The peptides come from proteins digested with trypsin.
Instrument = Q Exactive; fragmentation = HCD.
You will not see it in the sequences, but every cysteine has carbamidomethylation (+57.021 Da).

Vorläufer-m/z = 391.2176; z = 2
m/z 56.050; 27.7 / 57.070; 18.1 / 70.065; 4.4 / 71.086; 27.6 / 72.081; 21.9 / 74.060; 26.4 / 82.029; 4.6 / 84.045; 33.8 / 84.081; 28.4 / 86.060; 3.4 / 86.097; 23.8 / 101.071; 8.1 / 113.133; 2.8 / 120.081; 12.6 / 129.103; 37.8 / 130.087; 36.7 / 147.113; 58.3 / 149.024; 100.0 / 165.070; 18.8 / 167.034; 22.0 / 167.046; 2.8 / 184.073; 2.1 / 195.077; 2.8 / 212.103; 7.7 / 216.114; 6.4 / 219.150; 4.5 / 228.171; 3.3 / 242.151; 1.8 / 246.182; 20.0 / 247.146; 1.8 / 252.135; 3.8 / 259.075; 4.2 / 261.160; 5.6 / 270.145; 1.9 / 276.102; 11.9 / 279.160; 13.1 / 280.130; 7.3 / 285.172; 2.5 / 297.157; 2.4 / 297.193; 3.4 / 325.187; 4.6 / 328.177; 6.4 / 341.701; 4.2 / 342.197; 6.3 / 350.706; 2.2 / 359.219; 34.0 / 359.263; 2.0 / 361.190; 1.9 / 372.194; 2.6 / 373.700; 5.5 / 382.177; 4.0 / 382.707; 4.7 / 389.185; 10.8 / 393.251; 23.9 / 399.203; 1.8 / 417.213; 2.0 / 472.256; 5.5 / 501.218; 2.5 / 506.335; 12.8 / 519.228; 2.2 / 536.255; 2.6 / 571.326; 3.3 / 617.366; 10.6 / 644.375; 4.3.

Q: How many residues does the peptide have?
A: Length: 7 residues.

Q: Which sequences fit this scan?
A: M(ox)AGFLVK (confidence 85%); or M(ox)GIAFVK (confidence 10%)

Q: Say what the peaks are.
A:
| m/z | ion |
|---|---|
| 72.081 | immonium V |
| 84.081 | immonium K-NH3 |
| 86.097 | immonium L/I |
| 120.081 | immonium F |
| 129.103 | y1-H2O |
| 130.087 | y1-NH3 |
| 147.113 | y1 |
| 212.103 | b3-CH4SO |
| 228.171 | y2-H2O |
| 246.182 | y2 |
| 276.102 | b3 |
| 359.219 | precursor-CH4SO^2+ |
| 359.263 | y3 |
| 382.707 | precursor-NH3^2+ |
| 472.256 | b5-CH4SO |
| 506.335 | y4 |
| 536.255 | b5 |
| 571.326 | b6-CH4SO |
| 617.366 | y6-NH3 |